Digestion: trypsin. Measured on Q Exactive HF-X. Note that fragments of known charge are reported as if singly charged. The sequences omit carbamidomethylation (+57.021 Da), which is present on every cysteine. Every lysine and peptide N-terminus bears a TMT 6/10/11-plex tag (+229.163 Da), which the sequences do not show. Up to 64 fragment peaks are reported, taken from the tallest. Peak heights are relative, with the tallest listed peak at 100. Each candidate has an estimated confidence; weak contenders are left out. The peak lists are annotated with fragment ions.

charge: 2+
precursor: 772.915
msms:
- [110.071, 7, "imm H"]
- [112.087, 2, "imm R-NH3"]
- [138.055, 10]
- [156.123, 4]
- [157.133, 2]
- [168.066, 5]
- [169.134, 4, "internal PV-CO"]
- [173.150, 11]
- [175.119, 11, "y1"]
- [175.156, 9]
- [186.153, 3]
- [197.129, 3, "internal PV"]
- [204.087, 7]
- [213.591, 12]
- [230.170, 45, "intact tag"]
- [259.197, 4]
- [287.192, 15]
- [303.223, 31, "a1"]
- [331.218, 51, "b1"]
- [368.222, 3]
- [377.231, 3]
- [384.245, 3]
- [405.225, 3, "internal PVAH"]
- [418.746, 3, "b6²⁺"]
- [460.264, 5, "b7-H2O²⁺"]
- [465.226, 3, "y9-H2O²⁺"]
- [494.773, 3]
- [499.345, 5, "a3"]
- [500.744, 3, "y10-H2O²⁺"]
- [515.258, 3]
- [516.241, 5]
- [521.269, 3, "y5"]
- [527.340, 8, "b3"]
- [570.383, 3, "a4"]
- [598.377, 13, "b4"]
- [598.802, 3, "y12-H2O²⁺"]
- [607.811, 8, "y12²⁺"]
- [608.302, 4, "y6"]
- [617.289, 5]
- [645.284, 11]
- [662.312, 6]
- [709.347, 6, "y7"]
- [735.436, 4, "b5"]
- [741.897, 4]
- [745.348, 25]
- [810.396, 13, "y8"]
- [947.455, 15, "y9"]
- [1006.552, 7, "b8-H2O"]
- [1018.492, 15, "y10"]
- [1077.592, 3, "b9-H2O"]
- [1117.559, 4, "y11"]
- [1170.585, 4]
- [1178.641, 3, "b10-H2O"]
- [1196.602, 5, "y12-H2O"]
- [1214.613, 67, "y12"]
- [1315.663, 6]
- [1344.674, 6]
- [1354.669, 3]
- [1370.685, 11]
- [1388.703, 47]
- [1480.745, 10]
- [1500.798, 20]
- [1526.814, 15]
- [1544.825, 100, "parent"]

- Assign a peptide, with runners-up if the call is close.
  TPVAHTTSATSSR
Estimated confidence: 99%

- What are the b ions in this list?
  b1, b3, b4, b5 and b6.

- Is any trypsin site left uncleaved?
  It has none.

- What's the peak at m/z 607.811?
  You are looking at y12²⁺ at m/z 607.811, which corresponds to the last 12 residues (PVAHTTSATSSR), charge 2+.

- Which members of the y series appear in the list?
  y1, y5, y6, y7, y8, y9, y10, y11 and y12.